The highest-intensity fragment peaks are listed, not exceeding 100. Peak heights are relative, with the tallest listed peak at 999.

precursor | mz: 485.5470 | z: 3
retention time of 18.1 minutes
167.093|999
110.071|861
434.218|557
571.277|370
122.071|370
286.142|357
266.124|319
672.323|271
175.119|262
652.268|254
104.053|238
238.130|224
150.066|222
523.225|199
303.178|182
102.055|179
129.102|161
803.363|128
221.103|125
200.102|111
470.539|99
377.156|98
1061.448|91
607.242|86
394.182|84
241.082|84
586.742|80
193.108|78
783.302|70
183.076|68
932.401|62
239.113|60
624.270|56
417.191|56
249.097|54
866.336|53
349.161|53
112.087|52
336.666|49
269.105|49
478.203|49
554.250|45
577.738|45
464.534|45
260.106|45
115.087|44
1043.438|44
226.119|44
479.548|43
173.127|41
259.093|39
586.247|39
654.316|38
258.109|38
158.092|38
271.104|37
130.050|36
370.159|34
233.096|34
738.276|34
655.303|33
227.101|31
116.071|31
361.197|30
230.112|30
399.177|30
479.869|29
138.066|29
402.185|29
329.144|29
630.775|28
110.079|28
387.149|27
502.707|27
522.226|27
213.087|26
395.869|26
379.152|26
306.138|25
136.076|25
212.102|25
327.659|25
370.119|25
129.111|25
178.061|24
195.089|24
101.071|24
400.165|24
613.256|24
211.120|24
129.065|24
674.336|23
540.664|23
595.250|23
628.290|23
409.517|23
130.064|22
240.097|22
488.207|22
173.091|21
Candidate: (+57.02)-HAQEEMTHMQR, probability 0.50; alternatively H(+57.02)AQEEMTHMQR, probability 0.40
Same sequence; the site is what is uncertain.
Taxon: Escherichia coli
Matched peaks for the leading candidate: {"immonium Q": 101.07, "immonium E": 102.06, "immonium M": 104.05, "immonium H": 110.07, "immonium R-NH3": 112.09, "y1-NH3": 158.09, "a1": 167.09, "y1": 175.12, "b1": 195.09, "int AQ": 200.10, "int TH-CO": 211.12, "int TH-H2O": 221.10, "int QE-CO": 230.11, "int MT": 233.10, "a2": 238.13, "int TH": 239.11, "int QE-H2O": 240.10, "int EE-H2O": 241.08, "int QE": 258.11, "int EE": 259.09, "int MQ": 260.11, "b2": 266.12, "int HM": 269.11, "y4++": 286.14, "y2": 303.18, "y5-H2O++": 327.66, "int AQE": 329.14, "y5++": 336.67, "b3-NH3": 377.16, "int QEE": 387.15, "b3": 394.18, "y6++": 402.19, "y3-NH3": 417.19, "y3": 434.22, "prec-NH3+++": 479.87, "y8-H2O++": 522.23, "b4": 523.23, "y4-NH3": 554.25, "y4": 571.28, "y9-H2O++": 586.25, "y9-NH3++": 586.74, "a5": 624.27, "y10++": 630.78, "b5": 652.27, "y5-H2O": 654.32, "y5-NH3": 655.30, "y5": 672.32, "b6": 783.30, "y6": 803.36, "y7": 932.40, "y8-H2O": 1043.44, "y8": 1061.45}

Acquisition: The sample comes from Escherichia coli. The protease here was trypsin. Which instrument and fragmentation? Q Exactive and HCD.